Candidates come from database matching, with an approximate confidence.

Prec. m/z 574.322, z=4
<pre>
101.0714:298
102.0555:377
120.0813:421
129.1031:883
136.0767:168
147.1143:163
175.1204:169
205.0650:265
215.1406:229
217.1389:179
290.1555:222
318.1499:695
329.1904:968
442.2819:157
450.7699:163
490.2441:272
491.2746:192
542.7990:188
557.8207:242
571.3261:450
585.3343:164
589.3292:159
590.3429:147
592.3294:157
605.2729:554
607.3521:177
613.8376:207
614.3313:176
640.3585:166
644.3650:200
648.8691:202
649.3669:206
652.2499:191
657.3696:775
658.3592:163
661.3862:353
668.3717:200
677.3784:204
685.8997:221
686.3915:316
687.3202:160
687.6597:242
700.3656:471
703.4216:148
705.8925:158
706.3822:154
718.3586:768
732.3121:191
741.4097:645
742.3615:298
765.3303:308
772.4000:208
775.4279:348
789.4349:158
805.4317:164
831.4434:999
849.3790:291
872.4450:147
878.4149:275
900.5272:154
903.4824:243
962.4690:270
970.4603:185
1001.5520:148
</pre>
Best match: no peptide assigned
Observed mass: 2293.259 Da

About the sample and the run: The sample was obtained from Acididesulfobacillus acetoxydans. Sample conditions: strain: DSM 29876; material: cells; medium: anoxic basal medium with glycerol and yeast extract; time: mid-exponential phase; treatment: sulfate as electron acceptor (20 mM sulfate). Proteolysis was carried out with trypsin. Fragmentation: HCD; instrument: Orbitrap Exploris 480.